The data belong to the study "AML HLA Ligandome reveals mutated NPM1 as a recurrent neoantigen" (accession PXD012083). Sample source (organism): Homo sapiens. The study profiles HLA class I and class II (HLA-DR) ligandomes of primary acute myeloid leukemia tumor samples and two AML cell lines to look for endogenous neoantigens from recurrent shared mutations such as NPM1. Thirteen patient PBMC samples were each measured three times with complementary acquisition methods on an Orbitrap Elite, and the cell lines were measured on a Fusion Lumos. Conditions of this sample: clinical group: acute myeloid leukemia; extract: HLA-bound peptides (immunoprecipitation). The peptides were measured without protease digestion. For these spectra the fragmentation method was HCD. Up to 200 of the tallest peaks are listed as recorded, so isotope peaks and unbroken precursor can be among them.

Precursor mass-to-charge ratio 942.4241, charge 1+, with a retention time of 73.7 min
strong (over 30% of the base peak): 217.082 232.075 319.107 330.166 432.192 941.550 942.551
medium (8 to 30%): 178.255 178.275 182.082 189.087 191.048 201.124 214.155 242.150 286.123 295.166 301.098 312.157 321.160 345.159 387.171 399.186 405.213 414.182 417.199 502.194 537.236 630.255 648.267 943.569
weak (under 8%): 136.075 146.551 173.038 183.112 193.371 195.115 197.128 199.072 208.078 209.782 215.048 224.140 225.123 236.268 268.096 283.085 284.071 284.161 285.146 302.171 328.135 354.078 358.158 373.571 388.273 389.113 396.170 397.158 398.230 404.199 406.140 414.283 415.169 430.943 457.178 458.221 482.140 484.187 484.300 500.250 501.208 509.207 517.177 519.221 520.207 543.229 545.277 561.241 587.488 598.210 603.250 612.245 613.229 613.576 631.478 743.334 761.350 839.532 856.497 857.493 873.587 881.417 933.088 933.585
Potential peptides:
- SELSCQLY: 0.99
PTMs: none
Precursor mass error: +0.4 ppm
Intensity explained: 41%
Bond coverage: 6 of 7
From protein: Thymidylate synthase (TYMS, P04818)
Position in protein: 206-213
Neutral mass: 941.417 Da
Residues whose order the peaks leave open: S1-E2
Ions assigned: 136.08 is Y immonium, 182.08 is y1, 189.09 is a2, 217.08 is b2, 295.17 is y2, 301.10 is internal SCQ-H2O, 302.17 is a3, 319.11 is internal SCQ, 330.17 is b3, 345.16 is internal CQL, 399.19 is b4-H2O, 405.21 is y3-H2O, 417.20 is b4, 432.19 is internal LSCQ, 502.19 is b5-H2O, 509.21 is y4-NH3, 520.21 is b5, 630.26 is b6-H2O, 648.27 is b6, 743.33 is b7-H2O, 761.35 is b7